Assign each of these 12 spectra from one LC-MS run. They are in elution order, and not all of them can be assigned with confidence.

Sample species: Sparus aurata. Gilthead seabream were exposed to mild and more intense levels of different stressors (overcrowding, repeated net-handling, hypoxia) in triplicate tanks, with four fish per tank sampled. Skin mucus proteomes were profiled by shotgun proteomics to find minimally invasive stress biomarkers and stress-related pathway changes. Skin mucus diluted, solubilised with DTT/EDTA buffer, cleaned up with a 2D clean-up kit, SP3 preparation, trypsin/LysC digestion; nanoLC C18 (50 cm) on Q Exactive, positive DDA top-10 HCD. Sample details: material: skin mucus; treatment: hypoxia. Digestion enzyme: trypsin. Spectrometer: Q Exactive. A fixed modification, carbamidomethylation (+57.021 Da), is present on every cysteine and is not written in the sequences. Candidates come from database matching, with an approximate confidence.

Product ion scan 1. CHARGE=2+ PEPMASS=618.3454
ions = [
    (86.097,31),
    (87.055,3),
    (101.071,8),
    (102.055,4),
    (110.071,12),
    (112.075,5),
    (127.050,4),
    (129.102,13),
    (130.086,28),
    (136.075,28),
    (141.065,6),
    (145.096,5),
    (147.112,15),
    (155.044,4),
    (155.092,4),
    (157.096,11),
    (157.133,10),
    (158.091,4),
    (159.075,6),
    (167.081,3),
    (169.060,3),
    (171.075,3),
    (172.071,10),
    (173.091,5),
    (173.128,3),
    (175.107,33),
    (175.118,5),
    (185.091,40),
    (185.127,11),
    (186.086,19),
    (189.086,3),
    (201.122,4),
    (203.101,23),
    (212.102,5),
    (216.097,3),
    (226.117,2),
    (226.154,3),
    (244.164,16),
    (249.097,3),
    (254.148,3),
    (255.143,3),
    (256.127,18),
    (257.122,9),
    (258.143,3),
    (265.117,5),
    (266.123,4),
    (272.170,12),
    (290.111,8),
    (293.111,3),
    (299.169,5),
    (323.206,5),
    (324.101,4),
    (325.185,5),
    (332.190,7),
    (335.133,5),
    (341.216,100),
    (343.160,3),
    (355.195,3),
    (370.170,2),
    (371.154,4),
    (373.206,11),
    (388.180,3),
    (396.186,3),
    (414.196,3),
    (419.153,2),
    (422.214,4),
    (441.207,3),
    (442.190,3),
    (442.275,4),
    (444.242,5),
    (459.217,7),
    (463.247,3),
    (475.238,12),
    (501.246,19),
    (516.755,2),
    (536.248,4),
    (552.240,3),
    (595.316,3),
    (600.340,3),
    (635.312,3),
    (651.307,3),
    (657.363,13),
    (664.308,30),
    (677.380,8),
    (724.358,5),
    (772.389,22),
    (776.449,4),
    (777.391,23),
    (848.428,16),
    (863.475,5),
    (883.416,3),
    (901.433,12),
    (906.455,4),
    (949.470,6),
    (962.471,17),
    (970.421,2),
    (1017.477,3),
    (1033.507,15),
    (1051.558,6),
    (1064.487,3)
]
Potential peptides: {"LASTSVTLTNTK": "99%"}
Annotation:
mz,ion
147.112,y1
463.247,y4
677.380,y6
776.449,y7
863.475,y8
1051.558,y10
185.127,b2
373.206,b4
129.102,y1-H2O
130.086,y1-NH3
254.148,b3-H2O
355.195,b4-H2O
157.133,a2
244.164,a3
86.097,L/I immonium
87.055,N immonium
Looks chimeric with: TTANAIYCPPK (2+, m/z 618.31): b2 203.101, y3 341.216, b4 388.180, b5 459.217, y4 501.246, y5 664.308, y6 777.391, y7 848.428, y8 962.471, y9 1033.507

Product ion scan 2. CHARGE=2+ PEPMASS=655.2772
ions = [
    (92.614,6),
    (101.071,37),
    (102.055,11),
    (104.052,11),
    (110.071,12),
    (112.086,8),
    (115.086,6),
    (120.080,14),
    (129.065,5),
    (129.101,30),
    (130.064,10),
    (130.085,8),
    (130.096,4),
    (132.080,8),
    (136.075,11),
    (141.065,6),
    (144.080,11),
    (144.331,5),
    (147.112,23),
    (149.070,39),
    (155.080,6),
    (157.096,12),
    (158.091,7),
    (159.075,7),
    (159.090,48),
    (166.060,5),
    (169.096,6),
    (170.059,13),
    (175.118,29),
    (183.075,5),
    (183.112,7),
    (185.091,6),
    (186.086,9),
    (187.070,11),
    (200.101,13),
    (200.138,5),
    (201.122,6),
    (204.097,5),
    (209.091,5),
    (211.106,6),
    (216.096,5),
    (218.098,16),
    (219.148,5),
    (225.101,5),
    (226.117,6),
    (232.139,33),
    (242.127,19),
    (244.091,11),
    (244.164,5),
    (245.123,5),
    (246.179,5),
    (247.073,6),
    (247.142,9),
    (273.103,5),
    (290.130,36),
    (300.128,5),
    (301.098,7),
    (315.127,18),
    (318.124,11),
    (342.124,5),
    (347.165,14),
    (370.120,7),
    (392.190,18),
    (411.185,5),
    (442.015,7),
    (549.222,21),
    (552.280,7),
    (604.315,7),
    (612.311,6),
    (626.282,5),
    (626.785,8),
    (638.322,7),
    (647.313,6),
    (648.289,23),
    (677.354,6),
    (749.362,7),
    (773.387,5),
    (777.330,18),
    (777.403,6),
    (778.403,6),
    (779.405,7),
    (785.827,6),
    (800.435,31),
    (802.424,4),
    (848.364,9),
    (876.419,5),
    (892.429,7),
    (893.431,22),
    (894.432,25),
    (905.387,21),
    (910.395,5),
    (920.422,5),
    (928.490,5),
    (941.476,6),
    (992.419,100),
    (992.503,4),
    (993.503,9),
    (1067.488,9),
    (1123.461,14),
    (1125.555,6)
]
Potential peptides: {"WMSGAEVSDDGR": "99%"}
Annotation:
mz,ion
175.118,y1
232.139,y2
347.165,y3
549.222,y5
648.289,y6
777.330,y7
905.387,y9
992.419,y10
1123.461,y11
318.124,b2
158.091,y1-NH3
290.130,a2
216.096,SGA internal
102.055,E immonium
104.052,M immonium
112.086,R-NH3 immonium
159.090,W immonium

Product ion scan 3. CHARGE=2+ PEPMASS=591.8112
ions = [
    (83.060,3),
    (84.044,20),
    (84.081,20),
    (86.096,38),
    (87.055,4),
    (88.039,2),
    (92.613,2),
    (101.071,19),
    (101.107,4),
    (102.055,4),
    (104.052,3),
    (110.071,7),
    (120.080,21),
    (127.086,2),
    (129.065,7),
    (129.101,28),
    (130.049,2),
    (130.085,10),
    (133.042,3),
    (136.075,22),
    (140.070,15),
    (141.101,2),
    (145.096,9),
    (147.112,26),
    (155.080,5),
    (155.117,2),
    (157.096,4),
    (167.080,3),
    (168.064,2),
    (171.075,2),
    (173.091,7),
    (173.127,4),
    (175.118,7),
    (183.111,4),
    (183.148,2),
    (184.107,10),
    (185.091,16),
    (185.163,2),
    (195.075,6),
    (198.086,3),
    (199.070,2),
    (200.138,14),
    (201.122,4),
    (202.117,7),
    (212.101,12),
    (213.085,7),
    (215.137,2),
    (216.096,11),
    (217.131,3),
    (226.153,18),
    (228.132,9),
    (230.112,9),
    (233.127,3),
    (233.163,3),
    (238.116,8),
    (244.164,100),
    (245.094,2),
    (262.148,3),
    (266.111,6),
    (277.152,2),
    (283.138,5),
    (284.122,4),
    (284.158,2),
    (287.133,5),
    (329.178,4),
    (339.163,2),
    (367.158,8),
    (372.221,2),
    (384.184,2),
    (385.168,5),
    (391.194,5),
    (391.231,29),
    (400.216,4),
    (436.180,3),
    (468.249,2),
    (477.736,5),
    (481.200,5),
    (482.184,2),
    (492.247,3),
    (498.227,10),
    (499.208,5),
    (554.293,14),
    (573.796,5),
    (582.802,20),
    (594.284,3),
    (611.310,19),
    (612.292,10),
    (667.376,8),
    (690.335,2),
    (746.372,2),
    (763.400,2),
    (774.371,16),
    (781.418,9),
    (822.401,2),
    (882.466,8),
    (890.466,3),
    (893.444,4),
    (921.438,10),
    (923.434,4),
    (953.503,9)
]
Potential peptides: {"QTATNIYFPK": "99%"}
Annotation:
mz,ion
147.112,y1
244.164,y2
391.231,y3
554.293,y4
667.376,y5
781.418,y6
882.466,y7
953.503,y8
230.112,b2
129.101,y1-H2O
130.085,y1-NH3
226.153,y2-H2O
468.249,y8-H2O²⁺
212.101,b2-H2O
213.085,b2-NH3
283.138,b3-H2O
284.122,b3-NH3
384.184,b4-H2O
385.168,b4-NH3
498.227,b5-H2O
499.208,b5-NH3
611.310,b6-H2O
612.292,b6-NH3
774.371,b7-H2O
921.438,b8-H2O
101.071,a1
202.117,a2
582.802,p-H2O²⁺
145.096,TA-CO internal
155.080,TA-H2O internal
173.091,TA internal
198.086,TN-H2O internal
200.138,NI-CO internal
216.096,TN internal
228.132,NI internal
277.152,IY internal
287.133,ATN internal
329.178,TNI internal
391.194,NIY internal
400.216,ATNI internal
84.044,Q-NH3 immonium
84.081,K-NH3 immonium
86.096,L/I immonium
87.055,N immonium
101.107,K immonium
120.080,F immonium
136.075,Y immonium

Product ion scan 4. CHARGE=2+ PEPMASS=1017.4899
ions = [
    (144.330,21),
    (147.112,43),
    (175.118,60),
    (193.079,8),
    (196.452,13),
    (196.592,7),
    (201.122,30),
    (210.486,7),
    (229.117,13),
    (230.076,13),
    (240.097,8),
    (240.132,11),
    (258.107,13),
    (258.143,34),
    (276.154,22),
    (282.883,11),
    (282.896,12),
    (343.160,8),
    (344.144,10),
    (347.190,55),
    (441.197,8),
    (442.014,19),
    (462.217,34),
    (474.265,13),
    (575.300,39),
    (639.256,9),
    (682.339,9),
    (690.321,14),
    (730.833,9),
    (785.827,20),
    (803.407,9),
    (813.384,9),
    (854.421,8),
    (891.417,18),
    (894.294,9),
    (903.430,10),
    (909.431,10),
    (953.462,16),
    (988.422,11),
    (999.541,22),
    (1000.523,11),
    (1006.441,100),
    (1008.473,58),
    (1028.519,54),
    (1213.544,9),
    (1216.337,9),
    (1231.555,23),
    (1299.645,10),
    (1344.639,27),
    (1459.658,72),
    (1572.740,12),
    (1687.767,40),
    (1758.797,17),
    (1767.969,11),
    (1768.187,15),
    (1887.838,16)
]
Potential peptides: {"EVTEFERDPQLDIDAEK": "99%"}
Annotation:
mz,ion
147.112,y1
276.154,y2
347.190,y3
462.217,y4
575.300,y5
690.321,y6
803.407,y7
1028.519,y9
1299.645,y11
903.430,y15²⁺
229.117,b2
891.417,b7
1006.441,b8
1231.555,b10
1344.639,b11
1459.658,b12
1572.740,b13
1687.767,b14
1758.797,b15
1887.838,b16
258.143,y2-H2O
441.197,b4-H2O
988.422,b8-H2O
1213.544,b10-H2O
201.122,a2
1008.473,p-H2O²⁺
344.144,DID internal
682.339,PQLDID internal

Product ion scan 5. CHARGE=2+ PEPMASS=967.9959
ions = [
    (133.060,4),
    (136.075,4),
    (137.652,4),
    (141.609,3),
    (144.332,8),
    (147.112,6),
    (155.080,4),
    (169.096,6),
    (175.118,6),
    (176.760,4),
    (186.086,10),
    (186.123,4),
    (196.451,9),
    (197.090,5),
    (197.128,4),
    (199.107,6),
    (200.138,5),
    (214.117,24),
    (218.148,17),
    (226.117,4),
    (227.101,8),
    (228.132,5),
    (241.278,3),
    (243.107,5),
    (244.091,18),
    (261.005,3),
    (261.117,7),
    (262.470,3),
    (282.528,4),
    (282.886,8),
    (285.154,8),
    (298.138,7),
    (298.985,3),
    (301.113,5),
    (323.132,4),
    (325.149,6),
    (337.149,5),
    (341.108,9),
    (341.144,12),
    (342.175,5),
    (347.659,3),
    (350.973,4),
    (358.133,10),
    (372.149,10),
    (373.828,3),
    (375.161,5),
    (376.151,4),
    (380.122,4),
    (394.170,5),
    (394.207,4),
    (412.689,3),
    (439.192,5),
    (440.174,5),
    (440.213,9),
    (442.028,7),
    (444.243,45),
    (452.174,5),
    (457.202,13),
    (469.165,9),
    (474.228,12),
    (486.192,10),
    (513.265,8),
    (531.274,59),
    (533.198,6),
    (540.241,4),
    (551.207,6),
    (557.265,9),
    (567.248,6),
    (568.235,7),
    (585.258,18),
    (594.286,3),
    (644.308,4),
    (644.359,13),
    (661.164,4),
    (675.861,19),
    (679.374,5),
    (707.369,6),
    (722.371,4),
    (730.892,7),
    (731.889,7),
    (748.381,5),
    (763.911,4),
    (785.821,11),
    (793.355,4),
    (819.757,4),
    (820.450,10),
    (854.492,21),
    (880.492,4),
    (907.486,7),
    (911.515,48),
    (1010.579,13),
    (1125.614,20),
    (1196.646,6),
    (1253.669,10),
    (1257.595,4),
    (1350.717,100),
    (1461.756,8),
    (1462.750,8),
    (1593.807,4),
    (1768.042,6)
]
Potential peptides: {"VNAGDQPGADVGPLISPEAK": "99%"}
Annotation:
mz,ion
147.112,y1
218.148,y2
444.243,y4
531.274,y5
644.359,y6
854.492,y8
911.515,y9
1010.579,y10
1125.614,y11
1196.646,y12
1253.669,y13
1350.717,y14
675.861,y14²⁺
1593.807,y16
214.117,b2
285.154,b3
342.175,b4
457.202,b5
585.258,b6
200.138,y2-H2O
513.265,y5-H2O
1461.756,y15-NH3
730.892,y15-H2O²⁺
197.090,b2-NH3
325.149,b4-NH3
439.192,b5-H2O
440.174,b5-NH3
567.248,b6-H2O
568.235,b6-NH3
186.123,a2
557.265,a6
155.080,PG internal
186.086,NA internal
199.107,PE-CO internal
226.117,QP internal
227.101,PE internal
243.107,NAG internal
244.091,DQ internal
298.138,PEA internal
301.113,GDQ internal
341.144,DQP internal
358.133,NAGD internal
372.149,AGDQ internal
440.213,PGADV internal
1462.750,y15-NH3+i

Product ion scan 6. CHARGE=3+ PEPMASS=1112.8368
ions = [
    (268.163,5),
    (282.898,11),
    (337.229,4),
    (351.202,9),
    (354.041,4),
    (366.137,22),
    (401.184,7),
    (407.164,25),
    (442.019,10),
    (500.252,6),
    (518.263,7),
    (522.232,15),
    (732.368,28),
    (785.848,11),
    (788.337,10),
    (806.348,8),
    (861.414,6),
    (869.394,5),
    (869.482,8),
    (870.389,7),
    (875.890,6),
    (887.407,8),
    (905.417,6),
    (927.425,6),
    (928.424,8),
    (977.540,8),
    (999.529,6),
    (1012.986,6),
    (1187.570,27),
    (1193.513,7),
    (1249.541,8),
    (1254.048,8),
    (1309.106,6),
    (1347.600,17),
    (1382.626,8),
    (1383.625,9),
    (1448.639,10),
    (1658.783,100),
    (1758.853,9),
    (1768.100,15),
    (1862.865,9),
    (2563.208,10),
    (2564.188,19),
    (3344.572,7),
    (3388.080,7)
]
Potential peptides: {"[Gln->pyro-Glu]-QCVCDKVTMSVQCVPLTCPTQEPITCNK": "90%"}
Annotation:
mz,ion
522.232,y4
732.368,y6
861.414,y7
1187.570,y10
1347.600,y11
1448.639,y12
1658.783,y14
2563.208,y22

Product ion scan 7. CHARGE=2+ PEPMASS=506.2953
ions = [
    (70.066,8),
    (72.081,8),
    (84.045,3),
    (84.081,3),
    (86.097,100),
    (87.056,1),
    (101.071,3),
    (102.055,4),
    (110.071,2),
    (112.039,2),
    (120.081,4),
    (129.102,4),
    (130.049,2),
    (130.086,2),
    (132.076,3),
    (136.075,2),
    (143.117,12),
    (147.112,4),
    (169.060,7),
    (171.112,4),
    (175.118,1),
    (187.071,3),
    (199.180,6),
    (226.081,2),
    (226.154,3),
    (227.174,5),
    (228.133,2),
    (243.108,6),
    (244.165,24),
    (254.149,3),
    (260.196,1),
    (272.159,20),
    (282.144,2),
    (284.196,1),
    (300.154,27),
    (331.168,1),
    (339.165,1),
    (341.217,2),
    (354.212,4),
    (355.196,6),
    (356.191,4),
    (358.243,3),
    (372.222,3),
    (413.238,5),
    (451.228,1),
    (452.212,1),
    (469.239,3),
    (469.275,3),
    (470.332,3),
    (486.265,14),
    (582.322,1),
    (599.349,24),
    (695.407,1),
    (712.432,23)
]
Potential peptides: {"TPTPKTPAAK": "35%"}
Annotation:
mz,ion
147.112,y1
712.432,y7
300.154,b3
129.102,y1-H2O
130.086,y1-NH3
469.275,y5-H2O
695.407,y7-NH3
282.144,b3-H2O
254.149,b5-H2O²⁺
171.112,a2
272.159,a3
70.066,P immonium
84.081,K-NH3 immonium

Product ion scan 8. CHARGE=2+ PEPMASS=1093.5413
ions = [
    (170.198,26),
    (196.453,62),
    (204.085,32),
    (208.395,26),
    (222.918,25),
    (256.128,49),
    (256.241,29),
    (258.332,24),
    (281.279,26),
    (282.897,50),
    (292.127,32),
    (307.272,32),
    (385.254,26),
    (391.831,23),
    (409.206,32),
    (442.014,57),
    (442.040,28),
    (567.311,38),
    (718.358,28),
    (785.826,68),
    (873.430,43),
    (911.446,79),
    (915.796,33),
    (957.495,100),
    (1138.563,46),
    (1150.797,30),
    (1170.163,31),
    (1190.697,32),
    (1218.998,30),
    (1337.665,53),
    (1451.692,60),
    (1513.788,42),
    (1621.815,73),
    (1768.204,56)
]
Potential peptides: {"TTAYQGLNAQNITNEAFTTK": "90%"}
Annotation:
mz,ion
567.311,y5
911.446,y8
1138.563,y10
1337.665,y12
1451.692,y13
1621.815,y15
256.128,b3-H2O

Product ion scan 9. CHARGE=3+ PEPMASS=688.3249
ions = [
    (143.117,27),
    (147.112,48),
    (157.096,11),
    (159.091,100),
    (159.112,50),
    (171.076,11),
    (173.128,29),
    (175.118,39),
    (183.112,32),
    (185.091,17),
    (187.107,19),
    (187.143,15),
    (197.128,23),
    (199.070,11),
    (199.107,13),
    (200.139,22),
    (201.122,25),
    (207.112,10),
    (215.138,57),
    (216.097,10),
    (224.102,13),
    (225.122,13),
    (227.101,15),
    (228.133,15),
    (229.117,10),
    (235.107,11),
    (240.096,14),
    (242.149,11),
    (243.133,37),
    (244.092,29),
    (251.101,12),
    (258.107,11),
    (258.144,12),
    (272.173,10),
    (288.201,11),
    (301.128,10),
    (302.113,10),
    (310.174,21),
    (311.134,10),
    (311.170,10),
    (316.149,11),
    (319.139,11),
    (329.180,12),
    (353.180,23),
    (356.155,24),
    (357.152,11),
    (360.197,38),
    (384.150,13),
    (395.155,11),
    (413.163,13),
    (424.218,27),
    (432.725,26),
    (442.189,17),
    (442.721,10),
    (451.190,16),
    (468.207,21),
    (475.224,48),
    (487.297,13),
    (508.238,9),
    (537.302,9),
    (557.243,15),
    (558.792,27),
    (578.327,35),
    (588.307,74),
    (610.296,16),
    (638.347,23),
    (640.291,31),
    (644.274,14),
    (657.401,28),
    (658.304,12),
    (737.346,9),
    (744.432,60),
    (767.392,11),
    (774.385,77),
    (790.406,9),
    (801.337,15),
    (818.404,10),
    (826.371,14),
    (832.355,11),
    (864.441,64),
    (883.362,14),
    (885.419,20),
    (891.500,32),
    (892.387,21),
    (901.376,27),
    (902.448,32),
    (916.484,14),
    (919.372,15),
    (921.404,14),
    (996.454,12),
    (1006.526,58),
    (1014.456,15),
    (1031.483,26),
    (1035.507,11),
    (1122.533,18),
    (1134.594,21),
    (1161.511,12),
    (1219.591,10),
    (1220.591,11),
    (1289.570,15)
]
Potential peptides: {"HYQQSSTSLEQWIDNAR": "99%"}
Annotation:
mz,ion
175.118,y1
360.197,y3
475.224,y4
588.307,y5
774.385,y6
902.448,y7
1031.483,y8
301.128,b2
557.243,b4
644.274,b5
832.355,b7
1161.511,b10
1289.570,b11
885.419,y7-NH3
442.721,y7-H2O²⁺
357.152,b6-H2O²⁺
901.376,b8-H2O
451.190,b8-H2O²⁺
1014.456,b9-H2O
159.091,W immonium

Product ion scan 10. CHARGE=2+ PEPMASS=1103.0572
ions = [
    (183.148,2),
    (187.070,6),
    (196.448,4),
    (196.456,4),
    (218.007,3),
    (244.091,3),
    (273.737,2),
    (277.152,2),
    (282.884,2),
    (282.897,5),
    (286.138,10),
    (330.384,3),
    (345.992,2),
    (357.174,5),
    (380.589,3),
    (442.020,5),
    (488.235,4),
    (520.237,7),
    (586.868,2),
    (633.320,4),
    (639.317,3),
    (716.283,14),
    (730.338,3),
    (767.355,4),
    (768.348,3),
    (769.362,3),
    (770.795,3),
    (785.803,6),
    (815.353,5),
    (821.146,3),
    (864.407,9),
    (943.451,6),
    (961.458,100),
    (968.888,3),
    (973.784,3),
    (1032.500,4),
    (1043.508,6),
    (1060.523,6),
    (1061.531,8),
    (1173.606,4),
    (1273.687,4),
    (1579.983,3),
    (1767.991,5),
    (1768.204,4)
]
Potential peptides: {"GEVAYIDGQVLVPPGYGEDVK": "99%"}
Annotation:
mz,ion
767.355,y7
864.407,y8
961.458,y9
1060.523,y10
1173.606,y11
187.070,b2
286.138,b3
357.174,b4
520.237,b5
633.320,b6
1032.500,b10
943.451,y9-H2O
1043.508,y10-NH3
730.338,b7-H2O
277.152,YI internal
1061.531,y10+i

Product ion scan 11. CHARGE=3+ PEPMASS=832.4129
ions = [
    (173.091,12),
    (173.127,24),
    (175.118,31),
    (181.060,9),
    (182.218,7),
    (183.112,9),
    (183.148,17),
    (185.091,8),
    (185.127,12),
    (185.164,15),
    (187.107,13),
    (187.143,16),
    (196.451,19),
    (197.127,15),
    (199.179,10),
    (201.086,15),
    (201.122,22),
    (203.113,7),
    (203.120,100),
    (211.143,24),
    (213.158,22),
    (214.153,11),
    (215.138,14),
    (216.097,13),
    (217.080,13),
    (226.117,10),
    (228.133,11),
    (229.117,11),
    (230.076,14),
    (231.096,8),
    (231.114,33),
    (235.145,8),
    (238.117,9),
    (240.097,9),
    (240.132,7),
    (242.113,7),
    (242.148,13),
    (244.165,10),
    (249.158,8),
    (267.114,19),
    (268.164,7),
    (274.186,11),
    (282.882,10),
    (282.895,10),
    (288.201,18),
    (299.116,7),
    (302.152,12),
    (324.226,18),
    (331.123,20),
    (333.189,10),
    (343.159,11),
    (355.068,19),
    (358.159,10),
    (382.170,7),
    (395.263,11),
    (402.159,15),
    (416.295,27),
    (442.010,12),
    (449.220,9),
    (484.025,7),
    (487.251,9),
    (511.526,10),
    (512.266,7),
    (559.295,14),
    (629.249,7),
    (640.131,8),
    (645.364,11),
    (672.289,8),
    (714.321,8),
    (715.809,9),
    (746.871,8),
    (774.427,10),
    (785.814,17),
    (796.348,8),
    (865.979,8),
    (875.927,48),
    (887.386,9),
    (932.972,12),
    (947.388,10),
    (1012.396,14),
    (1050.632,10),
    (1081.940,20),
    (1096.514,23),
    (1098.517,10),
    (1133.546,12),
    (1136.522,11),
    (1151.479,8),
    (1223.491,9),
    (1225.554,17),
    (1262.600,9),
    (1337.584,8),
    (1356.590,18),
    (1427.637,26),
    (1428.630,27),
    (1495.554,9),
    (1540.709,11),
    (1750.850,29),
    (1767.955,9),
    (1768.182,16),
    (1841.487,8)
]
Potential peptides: {"MVATNDLPLLAMEYCQGGDLRK": "90%"}
Annotation:
mz,ion
416.295,y3
645.364,y6
1096.514,y9
1225.554,y10
1356.590,y11
1427.637,y12
714.321,y12²⁺
1540.709,y13
1750.850,y15
875.927,y15²⁺
231.114,b2
302.152,b3
203.120,a2
230.076,GGD internal
324.226,LPL internal
331.123,TND internal
343.159,NDL internal
395.263,PLLA internal
402.159,ATND internal
1428.630,y12+i

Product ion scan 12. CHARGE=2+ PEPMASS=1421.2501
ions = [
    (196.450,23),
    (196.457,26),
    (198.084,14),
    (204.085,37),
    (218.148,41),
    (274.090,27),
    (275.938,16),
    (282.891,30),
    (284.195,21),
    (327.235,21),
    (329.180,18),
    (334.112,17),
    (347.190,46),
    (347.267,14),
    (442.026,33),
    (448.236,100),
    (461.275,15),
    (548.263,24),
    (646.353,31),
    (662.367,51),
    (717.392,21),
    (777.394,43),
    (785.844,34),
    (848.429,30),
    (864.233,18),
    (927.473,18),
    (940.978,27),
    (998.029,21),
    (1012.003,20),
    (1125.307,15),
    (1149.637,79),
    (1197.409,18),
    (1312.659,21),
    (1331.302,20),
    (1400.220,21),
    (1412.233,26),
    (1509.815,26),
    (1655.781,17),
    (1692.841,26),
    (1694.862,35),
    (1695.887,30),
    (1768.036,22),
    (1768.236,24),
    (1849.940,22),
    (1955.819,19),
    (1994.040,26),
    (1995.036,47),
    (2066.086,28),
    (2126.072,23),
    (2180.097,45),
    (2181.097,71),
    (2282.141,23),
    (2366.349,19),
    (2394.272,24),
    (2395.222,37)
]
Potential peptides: {"LLGAYQAYLRPYVGEWLADTITEAK": "99%"}
Annotation:
mz,ion
218.148,y2
347.190,y3
448.236,y4
662.367,y6
777.394,y7
848.429,y8
1692.841,y15
284.195,b3
646.353,b6
717.392,b7
1149.637,b10
1694.862,b15
940.978,b16²⁺
1994.040,b17
2180.097,b19
1312.659,b23²⁺
329.180,y3-H2O
1412.233,p-H2O²⁺
1995.036,b17+i
2181.097,b19+i